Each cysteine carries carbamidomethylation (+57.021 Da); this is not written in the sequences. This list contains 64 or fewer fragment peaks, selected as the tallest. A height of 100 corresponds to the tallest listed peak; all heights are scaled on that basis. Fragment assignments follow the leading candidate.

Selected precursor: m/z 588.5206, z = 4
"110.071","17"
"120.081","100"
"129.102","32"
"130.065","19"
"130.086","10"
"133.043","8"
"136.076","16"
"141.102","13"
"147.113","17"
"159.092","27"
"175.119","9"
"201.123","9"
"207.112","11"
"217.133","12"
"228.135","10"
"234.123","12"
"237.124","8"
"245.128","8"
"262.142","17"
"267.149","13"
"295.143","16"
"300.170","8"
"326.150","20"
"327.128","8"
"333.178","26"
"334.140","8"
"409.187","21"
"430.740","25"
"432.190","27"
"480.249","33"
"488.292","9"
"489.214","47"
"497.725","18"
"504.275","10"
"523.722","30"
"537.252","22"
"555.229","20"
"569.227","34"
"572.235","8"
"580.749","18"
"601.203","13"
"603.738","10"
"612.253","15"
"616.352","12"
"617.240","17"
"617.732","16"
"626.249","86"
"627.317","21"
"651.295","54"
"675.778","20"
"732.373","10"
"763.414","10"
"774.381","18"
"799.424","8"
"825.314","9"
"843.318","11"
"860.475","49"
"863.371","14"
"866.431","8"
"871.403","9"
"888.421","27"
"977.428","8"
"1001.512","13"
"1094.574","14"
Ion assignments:
147.11 y1
262.14 y2
333.18 y3
480.25 y4
627.32 y5
774.38 y6
888.42 y7
1001.51 y8
537.25 b4
651.30 b5
326.15 b5^2
863.37 b7
432.19 b7^2
977.43 b8
489.21 b8^2
569.23 b9^2
626.25 b10^2
675.78 b11^2
129.10 y1-H2O
130.09 y1-NH3
871.40 y7-NH3
617.24 b10-H2O^2
617.73 b10-NH3^2
228.14 LN internal
267.15 FF-CO internal
295.14 FF internal
327.13 NPD internal
334.14 FAD internal
409.19 NFF internal
601.20 PDNCN internal
110.07 Imm-H
120.08 Imm-F
133.04 Imm-C(cam)
Sequence: ERNHNPDNCNVLNFFFADK
Match confidence: almost certain, 99%
Monoisotopic mass: 2350.0549 Da; Backbone bonds with an ion: 14 of 18; Residues the ladder does not order: E1-H4, P6-D7

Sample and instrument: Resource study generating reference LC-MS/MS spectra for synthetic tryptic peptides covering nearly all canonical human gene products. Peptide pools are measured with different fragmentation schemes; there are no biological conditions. The sample: run type: standard. Which fragmentation method? HCD. Source: synthetic peptides.